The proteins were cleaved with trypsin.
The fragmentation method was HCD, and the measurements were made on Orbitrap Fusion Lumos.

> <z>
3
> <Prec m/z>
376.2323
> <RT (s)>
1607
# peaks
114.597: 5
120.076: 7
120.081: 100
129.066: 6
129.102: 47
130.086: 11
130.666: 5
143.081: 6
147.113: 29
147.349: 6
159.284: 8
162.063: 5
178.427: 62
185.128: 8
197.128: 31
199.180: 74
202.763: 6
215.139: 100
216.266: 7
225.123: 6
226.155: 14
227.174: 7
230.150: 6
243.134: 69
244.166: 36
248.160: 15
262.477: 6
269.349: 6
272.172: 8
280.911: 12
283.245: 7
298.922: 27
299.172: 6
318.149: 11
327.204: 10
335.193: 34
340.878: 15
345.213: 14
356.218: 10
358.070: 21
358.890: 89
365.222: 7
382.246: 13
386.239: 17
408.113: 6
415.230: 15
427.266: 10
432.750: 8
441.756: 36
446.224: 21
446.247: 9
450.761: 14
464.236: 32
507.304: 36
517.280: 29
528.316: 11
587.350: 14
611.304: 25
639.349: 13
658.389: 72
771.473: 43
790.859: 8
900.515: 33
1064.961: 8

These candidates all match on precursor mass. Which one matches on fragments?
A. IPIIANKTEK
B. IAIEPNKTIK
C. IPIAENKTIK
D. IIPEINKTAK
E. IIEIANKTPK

E.

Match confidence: almost certain
Peaks accounted for:
y1 147.113
y2 244.166
y3 345.213
y5 587.350
y6 658.389
y7 771.473
y7^2+ 386.239
y8 900.515
y8^2+ 450.761
y9^2+ 507.304
b2 227.174
b3 356.218
y1-H2O 129.102
y1-NH3 130.086
y2-H2O 226.155
y3-H2O 327.204
y8-H2O^2+ 441.756
a2 199.180
IAN internal 299.172
ANKT internal 415.230
IANK internal 427.266
Probably co-isolated: KM(+15.99)GLAFESTK, charge 3, m/z 376.53; its peaks: y2 248.160, y3 335.193, b4 446.247, y4 464.236, b5 517.280, y5 611.304